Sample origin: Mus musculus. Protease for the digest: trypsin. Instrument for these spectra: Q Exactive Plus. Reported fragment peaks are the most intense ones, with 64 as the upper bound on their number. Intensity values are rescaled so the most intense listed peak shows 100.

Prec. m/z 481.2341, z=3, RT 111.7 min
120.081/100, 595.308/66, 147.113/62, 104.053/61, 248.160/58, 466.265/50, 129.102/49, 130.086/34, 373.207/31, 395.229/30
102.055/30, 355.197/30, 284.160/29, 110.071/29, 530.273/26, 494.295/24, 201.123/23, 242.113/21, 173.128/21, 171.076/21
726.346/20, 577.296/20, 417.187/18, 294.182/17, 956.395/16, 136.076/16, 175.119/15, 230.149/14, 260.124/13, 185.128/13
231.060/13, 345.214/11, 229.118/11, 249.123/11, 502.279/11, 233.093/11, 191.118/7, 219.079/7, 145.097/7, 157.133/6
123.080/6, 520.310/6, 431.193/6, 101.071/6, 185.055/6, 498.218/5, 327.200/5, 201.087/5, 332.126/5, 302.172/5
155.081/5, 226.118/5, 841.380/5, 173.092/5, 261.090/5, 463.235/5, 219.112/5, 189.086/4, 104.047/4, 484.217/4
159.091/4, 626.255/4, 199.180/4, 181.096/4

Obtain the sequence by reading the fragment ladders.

Precursor m/z = 481.2341, charge = 3+, neutral mass = 1440.680 Da.

Take water plus a proton (19.018) as the start and read the y series from the C-terminus:
y1 147.113: +128.095 = K
y2 248.160: +101.047 = T
y3 395.229: +147.069 = F
y4 466.265: +71.036 = A
y5 595.308: +129.043 = E
y6 726.346: +131.038 = M
y7 841.380: +115.034 = D
y8 956.395: +115.015 = D
Difference between MH+ and the last y ion: 485.29 = a gap that this step does not resolve

b series, read from the N-terminus, beginning at a proton (1.007):
b2 201.123: +200.116 = a gap that may be L/I + S, or T + V (this step gives no order)
b3 302.172: +101.049 = T
b4 373.207: +71.035 = A

Across the two ladders, b 373.207 to the complement of y 956.395: 113.09 = L/I

Result: [200.116]TALDDMEAFTK, incomplete where a mass is shown. L stands for leucine or isoleucine, which have the same mass.

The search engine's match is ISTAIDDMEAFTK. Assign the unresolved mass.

IS weighs 200.116, for the gap of 200.116.
Calculated mass 1440.681 Da; observed 1440.680 Da.

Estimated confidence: very strong
Peak identities: [(147.113, "y1"), (248.160, "y2"), (395.229, "y3"), (466.265, "y4"), (595.308, "y5"), (726.346, "y6"), (841.380, "y7"), (956.395, "y8"), (201.123, "b2"), (302.172, "b3"), (373.207, "b4"), (129.102, "y1-H2O"), (130.086, "y1-NH3"), (230.149, "y2-H2O"), (577.296, "y5-H2O"), (284.160, "b3-H2O"), (355.197, "b4-H2O"), (173.128, "a2"), (345.214, "a4"), (145.097, "internal TA-CO"), (155.081, "internal TA-H2O"), (157.133, "internal AI-CO"), (171.076, "internal ST-H2O"), (173.092, "internal TA"), (185.128, "internal AI"), (189.086, "internal ST"), (191.118, "internal AF-CO"), (201.087, "internal EA"), (219.112, "internal AF"), (229.118, "internal ID"), (231.060, "internal DD"), (233.093, "internal ME-CO"), (242.113, "internal STA-H2O"), (249.123, "internal FT"), (260.124, "internal STA"), (261.090, "internal ME"), (332.126, "internal MEA"), (102.055, "imm(E)"), (104.053, "imm(M)"), (120.081, "imm(F)")]